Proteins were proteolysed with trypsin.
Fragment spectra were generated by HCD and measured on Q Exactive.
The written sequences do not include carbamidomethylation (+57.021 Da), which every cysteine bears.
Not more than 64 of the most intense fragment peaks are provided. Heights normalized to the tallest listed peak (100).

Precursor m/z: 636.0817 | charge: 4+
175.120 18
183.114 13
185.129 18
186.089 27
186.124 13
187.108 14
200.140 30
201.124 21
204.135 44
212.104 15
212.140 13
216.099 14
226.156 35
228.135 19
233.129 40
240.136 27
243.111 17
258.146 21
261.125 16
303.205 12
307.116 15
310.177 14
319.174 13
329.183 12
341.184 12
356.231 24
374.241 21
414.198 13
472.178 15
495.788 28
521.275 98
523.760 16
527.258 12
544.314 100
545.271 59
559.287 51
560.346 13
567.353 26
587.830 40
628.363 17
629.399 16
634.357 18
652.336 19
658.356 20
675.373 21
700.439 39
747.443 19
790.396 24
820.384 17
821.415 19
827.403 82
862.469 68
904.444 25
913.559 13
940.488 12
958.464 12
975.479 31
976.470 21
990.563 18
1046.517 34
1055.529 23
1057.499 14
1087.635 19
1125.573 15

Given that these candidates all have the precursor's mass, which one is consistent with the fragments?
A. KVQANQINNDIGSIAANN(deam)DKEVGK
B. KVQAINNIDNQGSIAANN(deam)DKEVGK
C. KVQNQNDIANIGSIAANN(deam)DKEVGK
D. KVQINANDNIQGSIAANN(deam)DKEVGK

KVQNQNDIANIGSIAANN(deam)DKEVGK, candidate C. Matching b and y ions: 13 for A, 12 for B, 15 for C and 12 for D.

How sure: fairly confident
Labelled peaks:
186.124 y2-H2O
187.108 y2-NH3
204.135 y2
240.136 int. IGS-H2O
258.146 int. IGS
303.205 y3
329.183 y6-H2O^2
356.231 b3
414.198 int. NDIA
472.178 int. NQND
523.760 y10^2
560.346 y5
652.336 y13^2
675.373 y6
790.396 y7
827.403 b7
904.444 y8
940.488 b8
958.464 y9-NH3
975.479 y9
1046.517 y10
1055.529 b20^2
1125.573 b10